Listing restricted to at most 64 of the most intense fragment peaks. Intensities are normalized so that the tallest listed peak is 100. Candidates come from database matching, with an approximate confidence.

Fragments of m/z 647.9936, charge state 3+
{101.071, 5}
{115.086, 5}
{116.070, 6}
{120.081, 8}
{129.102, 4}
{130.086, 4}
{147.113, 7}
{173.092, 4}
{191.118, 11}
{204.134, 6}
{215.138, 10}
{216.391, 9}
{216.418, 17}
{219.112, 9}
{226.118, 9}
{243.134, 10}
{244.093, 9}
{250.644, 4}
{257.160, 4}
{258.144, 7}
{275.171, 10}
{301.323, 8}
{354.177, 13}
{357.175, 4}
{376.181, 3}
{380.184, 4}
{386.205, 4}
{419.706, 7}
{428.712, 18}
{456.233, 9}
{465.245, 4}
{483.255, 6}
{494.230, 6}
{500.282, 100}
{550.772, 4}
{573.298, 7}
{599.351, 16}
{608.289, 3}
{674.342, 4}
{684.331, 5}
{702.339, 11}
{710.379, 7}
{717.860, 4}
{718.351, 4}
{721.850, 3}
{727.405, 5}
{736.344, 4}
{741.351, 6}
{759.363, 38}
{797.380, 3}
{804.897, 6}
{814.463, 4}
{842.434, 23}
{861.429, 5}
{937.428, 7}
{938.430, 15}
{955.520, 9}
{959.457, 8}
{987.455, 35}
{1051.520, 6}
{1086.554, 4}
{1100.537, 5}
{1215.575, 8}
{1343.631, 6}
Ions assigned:
147.113 → y1
275.171 → y2
500.282 → y4
250.644 → y4 2+
599.351 → y5
727.405 → y6
842.434 → y7
955.520 → y8
1086.554 → y9
573.298 → b5
702.339 → b6
759.363 → b7
380.184 → b7 2+
428.712 → b8 2+
987.455 → b9
494.230 → b9 2+
1100.537 → b10
550.772 → b10 2+
1215.575 → b11
608.289 → b11 2+
1343.631 → b12
721.850 → b13 2+
129.102 → y1-H2O
130.086 → y1-NH3
257.160 → y2-H2O
258.144 → y2-NH3
386.205 → y3-NH3
483.255 → y4-NH3
710.379 → y6-NH3
684.331 → b6-H2O
741.351 → b7-H2O
419.706 → b8-H2O 2+
674.342 → a6
959.457 → a9
226.118 → int(PQ)
244.093 → int(DQ)
354.177 → int(PQQ)
357.175 → int(LDQ)
101.071 → immonium Q
Call: LRSSEEGPMLDQVPQQK 99%
Mods: none
Elemental formula: C81H136N24O29S
Error: -1.9 ppm
Bond coverage: 11 of 16

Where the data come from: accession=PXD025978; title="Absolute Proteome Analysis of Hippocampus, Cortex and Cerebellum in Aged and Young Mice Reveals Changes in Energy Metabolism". The biological material was derived from Mus musculus. Recorded for this sample: strain: C57BL/10J; extract: SDS lysate, MED FASP LysC and trypsin digest. The proteins underwent trypsin digestion. How were the spectra acquired? On Q Exactive HF, using HCD.